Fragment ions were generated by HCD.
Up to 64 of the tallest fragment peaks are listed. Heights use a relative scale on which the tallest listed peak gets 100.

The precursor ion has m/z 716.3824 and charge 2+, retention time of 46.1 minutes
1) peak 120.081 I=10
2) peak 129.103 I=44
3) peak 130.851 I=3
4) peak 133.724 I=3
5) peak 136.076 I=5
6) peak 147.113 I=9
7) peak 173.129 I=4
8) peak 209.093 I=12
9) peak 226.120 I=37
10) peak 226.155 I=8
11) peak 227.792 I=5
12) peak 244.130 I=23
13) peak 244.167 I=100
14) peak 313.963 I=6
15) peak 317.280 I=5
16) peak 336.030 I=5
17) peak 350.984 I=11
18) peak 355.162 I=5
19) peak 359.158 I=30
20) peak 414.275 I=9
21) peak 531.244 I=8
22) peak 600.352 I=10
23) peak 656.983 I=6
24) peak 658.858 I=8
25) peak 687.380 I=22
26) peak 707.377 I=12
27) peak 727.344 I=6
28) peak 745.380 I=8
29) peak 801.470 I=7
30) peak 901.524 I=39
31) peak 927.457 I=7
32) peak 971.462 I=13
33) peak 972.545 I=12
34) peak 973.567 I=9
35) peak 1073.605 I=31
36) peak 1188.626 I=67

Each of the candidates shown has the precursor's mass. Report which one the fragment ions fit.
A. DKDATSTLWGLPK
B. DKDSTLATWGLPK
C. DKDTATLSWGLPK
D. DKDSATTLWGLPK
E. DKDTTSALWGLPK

The answer is C, DKDTATLSWGLPK. Ion matches (b and y): 11 for A, 9 for B, 14 for C, 9 for D and 10 for E.

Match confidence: 99%
Peak identities: y1-H2O+ at 129.103, y1+ at 147.113, b2-H2O+ at 226.120, y2-H2O+ at 226.155, b2+ at 244.130, y2+ at 244.167, b3+ at 359.158, y4+ at 414.275, b5+ at 531.244, y5+ at 600.352, y12++ at 658.858, y6+ at 687.380, parent-H2O++ at 707.377, b7+ at 745.380, y8+ at 901.524, y9+ at 972.545, y10+ at 1073.605, y11+ at 1188.626